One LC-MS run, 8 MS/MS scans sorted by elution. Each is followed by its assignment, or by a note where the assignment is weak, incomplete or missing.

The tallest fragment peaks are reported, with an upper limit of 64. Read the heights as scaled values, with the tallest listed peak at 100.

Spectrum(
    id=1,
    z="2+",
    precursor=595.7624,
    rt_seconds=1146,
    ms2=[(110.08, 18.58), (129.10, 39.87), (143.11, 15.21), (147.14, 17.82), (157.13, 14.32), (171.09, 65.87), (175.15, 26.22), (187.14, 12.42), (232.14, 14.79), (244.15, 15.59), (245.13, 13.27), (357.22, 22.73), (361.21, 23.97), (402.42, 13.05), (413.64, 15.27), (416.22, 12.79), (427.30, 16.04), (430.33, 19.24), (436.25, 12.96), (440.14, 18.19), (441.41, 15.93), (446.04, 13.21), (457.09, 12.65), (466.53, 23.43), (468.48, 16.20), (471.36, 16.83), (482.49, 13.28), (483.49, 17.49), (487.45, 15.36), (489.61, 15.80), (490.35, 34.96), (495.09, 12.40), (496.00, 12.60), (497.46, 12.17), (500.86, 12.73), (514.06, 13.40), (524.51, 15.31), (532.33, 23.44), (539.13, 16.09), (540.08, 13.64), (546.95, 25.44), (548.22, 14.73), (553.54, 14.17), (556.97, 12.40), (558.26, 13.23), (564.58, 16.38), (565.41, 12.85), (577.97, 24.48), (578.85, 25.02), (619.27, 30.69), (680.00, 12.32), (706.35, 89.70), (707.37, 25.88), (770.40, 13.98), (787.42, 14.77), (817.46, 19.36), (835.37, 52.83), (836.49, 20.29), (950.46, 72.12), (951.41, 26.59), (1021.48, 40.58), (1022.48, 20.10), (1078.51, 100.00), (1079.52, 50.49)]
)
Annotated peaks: y1-H2O = 129.10; y1 = 147.14; y2 = 244.15; b5 = 532.33; b6 = 619.27; b7 = 706.35; b7 iso1 = 707.37; y9 = 817.46
Rank 1: EEDSASSGPSPK
Confidence in the match: moderate, 75%
Next best: something else [very weak, 25%]

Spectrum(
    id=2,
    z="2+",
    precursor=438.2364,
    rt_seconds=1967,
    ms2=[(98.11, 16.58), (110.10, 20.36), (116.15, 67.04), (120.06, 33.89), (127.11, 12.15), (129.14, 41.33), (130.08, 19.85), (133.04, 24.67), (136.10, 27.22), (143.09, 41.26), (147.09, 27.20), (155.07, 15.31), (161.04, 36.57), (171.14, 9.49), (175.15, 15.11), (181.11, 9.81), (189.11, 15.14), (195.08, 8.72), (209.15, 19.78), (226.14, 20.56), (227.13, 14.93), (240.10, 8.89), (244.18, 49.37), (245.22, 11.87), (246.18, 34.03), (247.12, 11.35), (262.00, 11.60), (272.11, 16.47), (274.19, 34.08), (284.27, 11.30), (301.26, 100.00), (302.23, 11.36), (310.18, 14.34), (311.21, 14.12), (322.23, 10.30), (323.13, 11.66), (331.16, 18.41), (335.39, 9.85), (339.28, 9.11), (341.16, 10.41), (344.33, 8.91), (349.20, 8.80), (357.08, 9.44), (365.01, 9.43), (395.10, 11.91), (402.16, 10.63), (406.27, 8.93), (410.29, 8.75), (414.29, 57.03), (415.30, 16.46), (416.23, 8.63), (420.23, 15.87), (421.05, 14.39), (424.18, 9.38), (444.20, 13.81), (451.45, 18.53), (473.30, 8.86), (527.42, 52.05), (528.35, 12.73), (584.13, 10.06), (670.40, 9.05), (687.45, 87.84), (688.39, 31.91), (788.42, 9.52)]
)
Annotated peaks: y1-H2O = 129.14; y1 = 147.09; a2 = 161.04; b2-H2O = 171.14; b2 = 189.11; y2-H2O = 226.14; y2 = 244.18; y3 = 301.26; b3-H2O = 331.16; y6++ = 344.33; b3 = 349.20; y4 = 414.29; y4 iso1 = 415.30; b4-H2O = 444.20; y5 = 527.42; y5 iso1 = 528.35; y6-NH3 = 670.40; y6 = 687.45; y6 iso1 = 688.39; y7 = 788.42
Rank 1: STC[+57.0215]ILGPK
Confidence in the match: very strong, 99%

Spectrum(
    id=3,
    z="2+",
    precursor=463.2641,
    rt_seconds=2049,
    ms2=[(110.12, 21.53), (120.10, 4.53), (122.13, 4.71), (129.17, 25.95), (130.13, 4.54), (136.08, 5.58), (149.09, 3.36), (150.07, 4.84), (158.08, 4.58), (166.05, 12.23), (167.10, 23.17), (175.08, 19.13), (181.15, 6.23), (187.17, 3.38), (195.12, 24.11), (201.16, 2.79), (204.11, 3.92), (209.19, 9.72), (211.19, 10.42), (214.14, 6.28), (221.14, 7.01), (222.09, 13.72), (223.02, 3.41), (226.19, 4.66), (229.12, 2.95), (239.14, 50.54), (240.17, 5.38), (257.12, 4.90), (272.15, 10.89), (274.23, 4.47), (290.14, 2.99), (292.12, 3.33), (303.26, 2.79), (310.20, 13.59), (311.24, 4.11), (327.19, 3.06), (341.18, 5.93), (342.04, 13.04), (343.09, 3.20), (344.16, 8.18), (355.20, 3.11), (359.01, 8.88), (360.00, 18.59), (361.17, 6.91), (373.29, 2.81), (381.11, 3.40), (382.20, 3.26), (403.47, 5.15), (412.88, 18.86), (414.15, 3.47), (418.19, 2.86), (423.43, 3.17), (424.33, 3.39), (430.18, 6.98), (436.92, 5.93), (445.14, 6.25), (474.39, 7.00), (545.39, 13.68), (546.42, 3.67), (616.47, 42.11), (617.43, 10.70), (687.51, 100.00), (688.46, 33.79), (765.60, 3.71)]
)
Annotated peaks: immonium H = 110.12; y1-NH3 = 158.08; y1 = 175.08; a2 = 211.19; b2-H2O = 221.14; b2-NH3 = 222.09; b2 = 239.14; y2 = 272.15; y3-H2O = 341.18; y6++ = 344.16; y7++ = 412.88; y6 = 687.51; y6 iso1 = 688.46
Rank 1: THSLKSPR
Confidence in the match: very strong, 99%

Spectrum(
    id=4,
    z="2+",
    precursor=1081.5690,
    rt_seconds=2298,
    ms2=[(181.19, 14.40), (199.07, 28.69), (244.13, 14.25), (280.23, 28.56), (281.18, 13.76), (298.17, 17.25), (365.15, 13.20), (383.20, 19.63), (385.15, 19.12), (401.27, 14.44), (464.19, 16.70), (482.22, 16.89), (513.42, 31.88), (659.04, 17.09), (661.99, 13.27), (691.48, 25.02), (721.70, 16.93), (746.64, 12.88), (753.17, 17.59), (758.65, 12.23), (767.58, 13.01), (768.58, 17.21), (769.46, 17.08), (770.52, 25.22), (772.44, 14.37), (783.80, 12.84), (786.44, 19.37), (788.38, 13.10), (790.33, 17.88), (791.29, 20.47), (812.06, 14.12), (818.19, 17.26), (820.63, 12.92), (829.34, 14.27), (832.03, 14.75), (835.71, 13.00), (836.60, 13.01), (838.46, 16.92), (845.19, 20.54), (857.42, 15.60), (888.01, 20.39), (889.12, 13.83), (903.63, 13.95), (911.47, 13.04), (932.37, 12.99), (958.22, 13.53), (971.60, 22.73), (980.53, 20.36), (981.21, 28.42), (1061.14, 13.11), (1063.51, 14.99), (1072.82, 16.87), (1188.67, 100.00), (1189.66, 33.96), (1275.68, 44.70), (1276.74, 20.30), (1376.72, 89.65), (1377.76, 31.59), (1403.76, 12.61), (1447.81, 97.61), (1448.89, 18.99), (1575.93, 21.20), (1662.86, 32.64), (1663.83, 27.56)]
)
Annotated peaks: y2-H2O = 244.13; b4-H2O = 383.20; b4 = 401.27; b5-H2O = 482.22; y7 = 691.48; b8-H2O = 768.58; y8-H2O = 772.44; b8 = 786.44; y16++ = 788.38; y8 = 790.33; y17++ = 832.03; y9 = 903.63; y20++ = 980.53; precursor-H2O++ = 1072.82; y12 = 1188.67; y12 iso1 = 1189.66; y13 = 1275.68; y13 iso1 = 1276.74; y14 = 1376.72; y14 iso1 = 1377.76; y15 = 1447.81; y15 iso1 = 1448.89; y16 = 1575.93; y17 = 1662.86; y17 iso1 = 1663.83
Rank 1: TTPTVSKATSPSTLVSTGPSSR
Confidence in the match: very strong, 99%

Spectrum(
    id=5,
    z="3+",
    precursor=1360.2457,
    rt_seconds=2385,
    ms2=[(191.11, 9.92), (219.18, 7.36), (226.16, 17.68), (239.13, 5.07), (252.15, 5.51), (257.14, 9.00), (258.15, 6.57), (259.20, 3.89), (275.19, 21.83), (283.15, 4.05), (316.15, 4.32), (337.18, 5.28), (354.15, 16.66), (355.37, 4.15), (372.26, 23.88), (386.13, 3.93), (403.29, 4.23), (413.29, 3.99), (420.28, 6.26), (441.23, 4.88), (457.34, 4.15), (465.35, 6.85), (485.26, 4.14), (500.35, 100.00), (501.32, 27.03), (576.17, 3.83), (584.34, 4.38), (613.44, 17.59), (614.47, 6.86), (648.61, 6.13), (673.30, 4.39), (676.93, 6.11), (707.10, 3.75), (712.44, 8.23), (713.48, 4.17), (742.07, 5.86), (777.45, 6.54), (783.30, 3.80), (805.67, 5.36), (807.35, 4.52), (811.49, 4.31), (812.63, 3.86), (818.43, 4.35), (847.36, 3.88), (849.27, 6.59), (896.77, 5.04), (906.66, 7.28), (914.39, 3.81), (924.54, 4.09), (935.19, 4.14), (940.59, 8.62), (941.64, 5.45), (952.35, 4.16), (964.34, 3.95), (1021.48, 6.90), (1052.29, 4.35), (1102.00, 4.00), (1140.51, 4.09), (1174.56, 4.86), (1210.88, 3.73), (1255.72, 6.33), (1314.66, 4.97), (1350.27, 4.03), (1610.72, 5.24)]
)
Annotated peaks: a2 = 191.11; b2 = 219.18; y2-H2O = 257.14; y2 = 275.19; b3 = 316.15; y3 = 403.29; b4 = 413.29; y4 = 500.35; y4 iso1 = 501.32; y5 = 613.44; y5 iso1 = 614.47; y6 = 712.44; y6 iso1 = 713.48; y7 = 811.49; y8 = 940.59; y8 iso1 = 941.64; y11 = 1255.72
Rank 1: M[+15.9949]APPPKEVEEDSEDEEMSEDEDDSSGEEEVVIPQKK
Confidence in the match: strong, 90%

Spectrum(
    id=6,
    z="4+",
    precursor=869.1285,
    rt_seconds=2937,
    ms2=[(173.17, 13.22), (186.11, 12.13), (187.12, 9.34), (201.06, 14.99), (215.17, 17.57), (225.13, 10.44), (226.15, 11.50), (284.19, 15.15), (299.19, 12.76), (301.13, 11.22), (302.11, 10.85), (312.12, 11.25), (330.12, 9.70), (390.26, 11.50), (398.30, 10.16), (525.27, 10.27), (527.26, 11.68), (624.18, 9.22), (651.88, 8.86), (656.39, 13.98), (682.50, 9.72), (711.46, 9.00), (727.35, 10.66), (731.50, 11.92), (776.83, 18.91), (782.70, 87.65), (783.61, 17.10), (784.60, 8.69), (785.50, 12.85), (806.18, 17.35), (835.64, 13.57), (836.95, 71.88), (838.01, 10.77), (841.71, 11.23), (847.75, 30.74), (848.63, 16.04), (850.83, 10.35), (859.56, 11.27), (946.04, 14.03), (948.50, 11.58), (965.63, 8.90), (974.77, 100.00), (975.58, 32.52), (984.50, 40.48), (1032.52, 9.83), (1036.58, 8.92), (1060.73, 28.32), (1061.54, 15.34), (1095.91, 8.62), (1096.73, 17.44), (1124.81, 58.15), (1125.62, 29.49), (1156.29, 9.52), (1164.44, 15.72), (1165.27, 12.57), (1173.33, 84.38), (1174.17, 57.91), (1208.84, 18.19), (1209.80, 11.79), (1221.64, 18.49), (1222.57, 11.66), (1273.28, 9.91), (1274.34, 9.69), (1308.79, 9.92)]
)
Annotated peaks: a2 = 215.17; b2-H2O = 225.13; y4 = 390.26; b5-H2O = 525.27; y5 = 527.26; y6 = 656.39; y22+++ = 782.70; y7 = 785.50; y23+++ = 806.18; y16++ = 946.04; y8 = 948.50; y17++ = 974.77; y19++ or b22-H2O++ = 1060.73; y20++ = 1095.91; y21++ = 1124.81; y22++ = 1173.33; y23++ = 1208.84; y10 = 1221.64; y10 iso1 = 1222.57; y24++ = 1273.28; y25++ = 1308.79
Rank 1: ELGQDGEEAEAPGAGDGPPRGFDWSYEEHGSAR
Confidence in the match: very strong, 99%

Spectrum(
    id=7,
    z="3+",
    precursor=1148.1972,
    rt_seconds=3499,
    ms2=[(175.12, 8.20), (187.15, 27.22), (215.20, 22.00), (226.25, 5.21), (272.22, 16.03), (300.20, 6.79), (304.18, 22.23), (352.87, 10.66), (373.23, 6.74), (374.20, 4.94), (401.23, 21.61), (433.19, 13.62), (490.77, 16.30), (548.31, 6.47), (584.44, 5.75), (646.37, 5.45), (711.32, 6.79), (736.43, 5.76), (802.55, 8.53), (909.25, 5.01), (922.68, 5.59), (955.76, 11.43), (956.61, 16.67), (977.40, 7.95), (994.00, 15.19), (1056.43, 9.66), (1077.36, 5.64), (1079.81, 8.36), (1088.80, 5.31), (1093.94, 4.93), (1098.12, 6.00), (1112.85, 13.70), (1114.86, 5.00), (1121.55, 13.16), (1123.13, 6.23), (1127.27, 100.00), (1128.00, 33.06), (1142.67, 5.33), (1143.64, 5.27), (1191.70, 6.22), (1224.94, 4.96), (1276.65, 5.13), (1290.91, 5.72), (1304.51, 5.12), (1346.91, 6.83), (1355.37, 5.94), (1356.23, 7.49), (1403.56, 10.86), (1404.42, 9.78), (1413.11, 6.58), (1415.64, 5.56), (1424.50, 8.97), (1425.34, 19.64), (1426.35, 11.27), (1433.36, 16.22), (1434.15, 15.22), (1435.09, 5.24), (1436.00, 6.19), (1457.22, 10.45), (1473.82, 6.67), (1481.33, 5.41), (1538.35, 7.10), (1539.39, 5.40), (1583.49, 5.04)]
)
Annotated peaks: y1 = 175.12; a2 = 187.15; b2 = 215.20; b3 = 272.22; y2 = 304.18; y5++ = 352.87; a4 = 373.23; b4 = 401.23; y3 = 433.19; y7++ = 490.77; y17-NH3++ = 1127.27
Rank 1: TLGEIPTYGLAGNREEQEELM[+15.9949]DFERDEER
Confidence in the match: strong, 90%

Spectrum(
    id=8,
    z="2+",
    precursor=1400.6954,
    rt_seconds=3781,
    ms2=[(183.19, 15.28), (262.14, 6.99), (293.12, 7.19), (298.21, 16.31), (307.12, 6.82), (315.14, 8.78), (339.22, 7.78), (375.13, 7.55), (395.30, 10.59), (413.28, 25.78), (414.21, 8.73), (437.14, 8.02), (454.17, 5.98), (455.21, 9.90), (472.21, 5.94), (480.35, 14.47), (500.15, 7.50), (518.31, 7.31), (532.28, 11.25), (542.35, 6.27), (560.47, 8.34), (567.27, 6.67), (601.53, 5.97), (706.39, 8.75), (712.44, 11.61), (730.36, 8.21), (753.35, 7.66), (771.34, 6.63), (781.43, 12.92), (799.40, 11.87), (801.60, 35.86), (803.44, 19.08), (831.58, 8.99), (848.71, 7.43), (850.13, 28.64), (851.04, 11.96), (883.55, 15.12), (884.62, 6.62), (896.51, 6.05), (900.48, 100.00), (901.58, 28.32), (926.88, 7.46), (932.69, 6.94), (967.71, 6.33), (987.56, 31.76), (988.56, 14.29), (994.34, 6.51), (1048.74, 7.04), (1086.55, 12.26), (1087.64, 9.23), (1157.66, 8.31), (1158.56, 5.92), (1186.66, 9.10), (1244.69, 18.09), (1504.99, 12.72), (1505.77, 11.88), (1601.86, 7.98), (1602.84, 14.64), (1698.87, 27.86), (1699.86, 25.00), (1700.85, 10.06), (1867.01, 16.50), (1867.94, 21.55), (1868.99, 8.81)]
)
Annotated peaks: y2 = 262.14; b4 = 375.13; b5-H2O = 454.17; b5 = 472.21; y4 = 480.35; b6-H2O = 567.27; y6 = 706.39; y15++ = 801.60; y7 = 803.44; y16++ = 850.13; y8-NH3 = 883.55; y8-NH3 iso1 = 884.62; y8 = 900.48; y8 iso1 = 901.58; y9 = 987.56; y9 iso1 = 988.56; y10 = 1086.55; y10 iso1 = 1087.64; y11 = 1157.66; y11 iso1 = 1158.56; y12 = 1244.69; y14 = 1504.99; y15 = 1601.86; y16 = 1698.87; y16 iso1 = 1699.86; y18 = 1867.01; y18 iso1 = 1867.94
Rank 1: SVTSPISDFPAPPPYSAVSPPPEAFSR
Confidence in the match: very strong, 99%

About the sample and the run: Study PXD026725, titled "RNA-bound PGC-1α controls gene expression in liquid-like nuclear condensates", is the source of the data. Material from Mus musculus was analysed. The study asks how the C-terminal domain of the transcriptional coactivator PGC-1α binds RNA and assembles protein complexes in muscle cells. Recombinant His-tagged PGC-1α CTD was used to pull down interacting proteins from C2C12 myotube nuclear extracts, with or without RNase treatment, against no-bait controls; TMT proteomics was also performed. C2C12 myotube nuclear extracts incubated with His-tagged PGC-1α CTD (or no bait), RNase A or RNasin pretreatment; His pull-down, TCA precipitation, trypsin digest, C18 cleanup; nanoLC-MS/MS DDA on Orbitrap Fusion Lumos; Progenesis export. The protein sample was treated with trypsin for digestion. MS2 resolution: low (0.5 m/z tolerance).